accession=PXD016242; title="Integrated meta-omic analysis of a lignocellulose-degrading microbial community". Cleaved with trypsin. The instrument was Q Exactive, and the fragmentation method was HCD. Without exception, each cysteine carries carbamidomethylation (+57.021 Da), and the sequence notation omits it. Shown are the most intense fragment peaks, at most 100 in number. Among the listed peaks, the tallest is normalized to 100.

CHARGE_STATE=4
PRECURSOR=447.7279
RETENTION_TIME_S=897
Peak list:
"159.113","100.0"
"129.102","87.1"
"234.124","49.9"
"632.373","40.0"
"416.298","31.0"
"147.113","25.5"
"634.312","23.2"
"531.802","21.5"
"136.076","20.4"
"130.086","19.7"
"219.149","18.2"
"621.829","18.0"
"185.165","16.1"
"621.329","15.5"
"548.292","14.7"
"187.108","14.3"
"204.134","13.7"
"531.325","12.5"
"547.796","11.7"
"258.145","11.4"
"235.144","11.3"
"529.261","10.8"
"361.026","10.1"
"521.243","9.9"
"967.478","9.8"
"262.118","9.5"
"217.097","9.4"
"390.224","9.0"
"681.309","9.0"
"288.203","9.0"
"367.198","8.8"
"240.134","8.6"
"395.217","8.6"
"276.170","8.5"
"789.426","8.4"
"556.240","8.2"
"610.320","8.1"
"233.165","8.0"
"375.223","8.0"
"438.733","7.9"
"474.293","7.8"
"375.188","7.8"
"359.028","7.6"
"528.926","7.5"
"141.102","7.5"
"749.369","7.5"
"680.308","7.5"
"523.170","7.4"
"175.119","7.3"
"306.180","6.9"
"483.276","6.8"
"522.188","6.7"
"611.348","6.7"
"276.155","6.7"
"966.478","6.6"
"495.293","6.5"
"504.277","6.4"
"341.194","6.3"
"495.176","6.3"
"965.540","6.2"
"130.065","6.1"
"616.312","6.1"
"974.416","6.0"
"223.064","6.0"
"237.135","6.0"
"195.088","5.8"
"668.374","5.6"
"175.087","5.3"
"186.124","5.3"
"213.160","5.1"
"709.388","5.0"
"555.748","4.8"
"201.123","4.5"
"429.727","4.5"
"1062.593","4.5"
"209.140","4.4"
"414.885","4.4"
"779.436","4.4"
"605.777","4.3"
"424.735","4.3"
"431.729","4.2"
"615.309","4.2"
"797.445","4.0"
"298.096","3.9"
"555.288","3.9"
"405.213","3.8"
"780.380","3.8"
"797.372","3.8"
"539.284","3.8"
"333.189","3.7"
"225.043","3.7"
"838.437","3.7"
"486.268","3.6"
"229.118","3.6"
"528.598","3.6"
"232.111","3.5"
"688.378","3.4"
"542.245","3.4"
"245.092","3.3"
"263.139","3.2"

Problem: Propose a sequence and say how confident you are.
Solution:
  SVQNCHPPASVHVVEK (0.99)

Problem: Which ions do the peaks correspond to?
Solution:
147.113 → y1
276.155 → y2
375.223 → y3
474.293 → y4
611.348 → y5
306.180 → y5^2+
797.445 → y7
965.540 → y9
483.276 → y9^2+
1062.593 → y10
531.802 → y10^2+
187.108 → b2
129.102 → y1-H2O
130.086 → y1-NH3
258.145 → y2-H2O
779.436 → y7-H2O
390.224 → y7-H2O^2+
974.416 → b9-NH3
159.113 → a2
Likely also present: VFKEQVDKYGK/3 at m/z 447.58, with y2 204.134, y3 367.198, y4 495.293, b4 504.277, y5 610.320, y6 709.388